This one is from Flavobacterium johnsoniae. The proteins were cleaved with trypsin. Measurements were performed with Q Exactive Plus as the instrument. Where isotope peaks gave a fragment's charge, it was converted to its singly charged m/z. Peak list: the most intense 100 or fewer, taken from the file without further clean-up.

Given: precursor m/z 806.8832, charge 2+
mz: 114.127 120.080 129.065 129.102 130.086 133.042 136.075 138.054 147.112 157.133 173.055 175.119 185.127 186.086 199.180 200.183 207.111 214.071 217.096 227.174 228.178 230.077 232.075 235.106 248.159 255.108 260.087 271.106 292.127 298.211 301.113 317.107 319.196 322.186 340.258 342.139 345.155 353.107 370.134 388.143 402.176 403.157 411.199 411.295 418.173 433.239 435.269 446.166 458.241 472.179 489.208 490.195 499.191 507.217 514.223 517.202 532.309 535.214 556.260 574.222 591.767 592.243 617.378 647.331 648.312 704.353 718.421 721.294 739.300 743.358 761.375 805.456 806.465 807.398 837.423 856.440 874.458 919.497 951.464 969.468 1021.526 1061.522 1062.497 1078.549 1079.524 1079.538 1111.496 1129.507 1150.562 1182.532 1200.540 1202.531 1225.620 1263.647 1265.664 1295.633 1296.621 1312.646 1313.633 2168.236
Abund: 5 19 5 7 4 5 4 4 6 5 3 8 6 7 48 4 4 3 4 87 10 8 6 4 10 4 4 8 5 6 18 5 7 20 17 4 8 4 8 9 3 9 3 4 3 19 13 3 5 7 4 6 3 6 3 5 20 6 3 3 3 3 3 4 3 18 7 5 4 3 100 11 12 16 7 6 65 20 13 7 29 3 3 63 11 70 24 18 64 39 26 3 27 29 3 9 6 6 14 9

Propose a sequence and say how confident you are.
* AGGDSFGFLGGDVNATK - 0.99

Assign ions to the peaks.
F immonium = 120.08 | b(2) = 129.07 | y(1)-H2O = 129.10 | y(1)-NH3 = 130.09 | y(1) = 147.11 | b(3) = 186.09 | internal-GGD = 230.08 | y(2) = 248.16 | internal-GDS = 260.09 | internal-SFG = 292.13 | b(4) = 301.11 | internal-GGDS = 317.11 | y(3) = 319.20 | b(5)-H2O = 370.13 | b(5) = 388.14 | y(4) = 433.24 | a(6) = 507.22 | b(6)-H2O = 517.20 | y(5) = 532.31 | b(6) = 535.21 | b(7)-H2O = 574.22 | y(6) = 647.33 | y(13)-NH3(2+) = 648.31 | y(7) = 704.35 | b(8)-H2O = 721.29 | b(8) = 739.30 | y(8)-H2O = 743.36 | y(8) = 761.38 | y(9)-H2O = 856.44 | y(9) = 874.46 | y(10) = 1021.53 | y(11)-NH3 = 1061.52 | y(11) = 1078.55 | y(12) = 1225.62 | y(13) = 1312.65

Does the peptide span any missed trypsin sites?
The peptide contains none.

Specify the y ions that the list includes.
y1, y2, y3, y4, y5, y6, y7, y8, y9, y10, y11, y12 and y13.

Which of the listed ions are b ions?
b2, b3, b4, b5, b6 and b8.

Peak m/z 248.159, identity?
m/z 248.159: y(2), the last 2 residues (TK), charge 1+.